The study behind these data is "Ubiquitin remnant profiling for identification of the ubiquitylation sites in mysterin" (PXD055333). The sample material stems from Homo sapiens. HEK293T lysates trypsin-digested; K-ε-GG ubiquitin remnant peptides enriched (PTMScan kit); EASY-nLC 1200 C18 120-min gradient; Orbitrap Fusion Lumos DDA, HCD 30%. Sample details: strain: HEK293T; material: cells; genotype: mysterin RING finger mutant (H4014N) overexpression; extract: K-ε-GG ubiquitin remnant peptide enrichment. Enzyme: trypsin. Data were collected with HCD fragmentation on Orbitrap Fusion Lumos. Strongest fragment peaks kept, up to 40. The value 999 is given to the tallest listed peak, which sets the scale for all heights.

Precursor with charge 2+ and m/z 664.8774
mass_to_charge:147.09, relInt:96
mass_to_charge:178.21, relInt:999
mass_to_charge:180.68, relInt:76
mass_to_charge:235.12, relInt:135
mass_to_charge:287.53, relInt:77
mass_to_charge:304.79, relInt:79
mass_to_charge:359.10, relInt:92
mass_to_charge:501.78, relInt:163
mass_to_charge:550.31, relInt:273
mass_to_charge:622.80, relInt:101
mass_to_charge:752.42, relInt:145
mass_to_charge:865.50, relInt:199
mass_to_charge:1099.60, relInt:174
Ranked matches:
- TKPHLFYIPGR | 90%
Mods: none
Chemical formula: C64H97N17O14
Mass error: +0.1 ppm
Backbone bonds with an ion: 4 of 10
Source protein: Pinin (PNN, Q9H307)
Measured neutral mass: 1327.740 Da
Identified fragments: 550.31 y(9) 2+ | 865.50 y(7) | 1099.60 y(9) | 501.78 y(8) 2+ | 752.42 y(6)